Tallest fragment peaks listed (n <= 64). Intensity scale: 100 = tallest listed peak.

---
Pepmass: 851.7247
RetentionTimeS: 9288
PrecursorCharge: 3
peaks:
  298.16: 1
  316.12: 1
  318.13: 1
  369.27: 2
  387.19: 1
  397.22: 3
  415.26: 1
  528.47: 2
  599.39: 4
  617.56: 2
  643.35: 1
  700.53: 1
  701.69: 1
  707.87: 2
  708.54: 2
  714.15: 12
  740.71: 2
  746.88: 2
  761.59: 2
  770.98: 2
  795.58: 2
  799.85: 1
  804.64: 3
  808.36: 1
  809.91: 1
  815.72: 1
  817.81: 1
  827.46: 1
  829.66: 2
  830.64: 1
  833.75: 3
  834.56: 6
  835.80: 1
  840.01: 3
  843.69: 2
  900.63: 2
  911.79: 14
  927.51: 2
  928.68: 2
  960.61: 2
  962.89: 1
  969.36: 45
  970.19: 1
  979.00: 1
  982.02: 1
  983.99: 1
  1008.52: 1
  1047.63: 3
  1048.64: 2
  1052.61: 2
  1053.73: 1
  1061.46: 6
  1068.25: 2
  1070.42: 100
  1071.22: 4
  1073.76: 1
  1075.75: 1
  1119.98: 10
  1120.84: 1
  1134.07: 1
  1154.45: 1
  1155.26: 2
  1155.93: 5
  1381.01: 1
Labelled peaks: y4 at 528.47, y7 at 829.66, y8 at 900.63, y9 at 1047.63, y14++ at 804.64, y16++ at 911.79, y17++ at 969.36, y18++ at 1070.42, y18+++ at 714.15, y19++ at 1119.98, y20++ at 1155.26, b16++ at 927.51, b5-H2O at 599.39, b8-H2O at 928.68, y7 isotope at 830.64, y9 isotope at 1048.64
What it could be:
* EDAVW(+15.99)DLTQVFADFAEGDFHPK (highly likely, 90%)
Modifications: oxidation on W5
Molecular formula: C117H161N27O38
Calculated mass: 2552.1496 Da
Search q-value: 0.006
Protein: Uncharacterized protein SAV0968 (SAV0968, Q99VC2)
Species: Staphylococcus aureus

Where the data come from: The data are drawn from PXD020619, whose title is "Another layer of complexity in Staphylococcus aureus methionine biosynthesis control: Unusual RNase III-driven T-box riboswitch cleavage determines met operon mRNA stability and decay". Organism of origin: Staphylococcus aureus subsp. aureus str. Newman. Sample details: strain: Newman; material: cells; medium: chemically defined medium without methionine; treatment: methionine addition after methionine deprivation; dose: 10 mM methionine; time: 60 min after methionine addition; method: Orbitrap Elite, label-free. For digestion, trypsin was used. Fragmentation method: CID. Fragments were measured at unit resolution, so match them within 0.5 m/z.